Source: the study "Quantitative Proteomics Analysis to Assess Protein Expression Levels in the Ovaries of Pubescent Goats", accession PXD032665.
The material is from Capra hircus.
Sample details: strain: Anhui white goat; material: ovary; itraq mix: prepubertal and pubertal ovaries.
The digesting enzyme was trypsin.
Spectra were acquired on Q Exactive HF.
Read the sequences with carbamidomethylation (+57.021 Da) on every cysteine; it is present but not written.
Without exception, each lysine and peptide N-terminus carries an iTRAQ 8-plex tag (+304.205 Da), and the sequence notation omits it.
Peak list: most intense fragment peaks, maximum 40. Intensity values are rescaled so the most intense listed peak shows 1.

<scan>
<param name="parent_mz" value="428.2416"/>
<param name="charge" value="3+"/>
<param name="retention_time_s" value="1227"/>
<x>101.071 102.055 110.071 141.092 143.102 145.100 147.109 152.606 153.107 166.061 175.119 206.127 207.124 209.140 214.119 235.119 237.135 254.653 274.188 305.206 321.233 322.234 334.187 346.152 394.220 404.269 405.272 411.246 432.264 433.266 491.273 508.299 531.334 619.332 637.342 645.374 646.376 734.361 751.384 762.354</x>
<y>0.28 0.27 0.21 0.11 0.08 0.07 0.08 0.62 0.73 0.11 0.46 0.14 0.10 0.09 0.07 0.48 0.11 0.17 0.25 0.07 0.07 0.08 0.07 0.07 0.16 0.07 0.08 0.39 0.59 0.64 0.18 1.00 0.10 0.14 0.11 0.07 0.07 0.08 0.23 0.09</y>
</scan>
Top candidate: QVNEPHVR
Confidence: 99%
Theoretical neutral mass: 1281.7096 Da; Precursor error: -5.2 ppm; Explained intensity: 58%; Observed mass: 1281.703 Da
Fragment annotation: y1 +R (175.12), y2 +V (274.19), y3 +H (411.25), y3^2+ (206.13), y4 +P (508.30), y4^2+ (254.65), y5 +E (637.34), y6 +N (751.38), b3 +QVN (646.38), y3-17 (394.22), y4-17 (491.27), y5-18 (619.33), y6-17 (734.36), a1 (405.27), int PH-28 (207.12), int HV-28 (209.14), int VN (214.12), int PH (235.12), int HV (237.14), int PHV (334.19), immonium Q (101.07), immonium E (102.06), immonium H (110.07)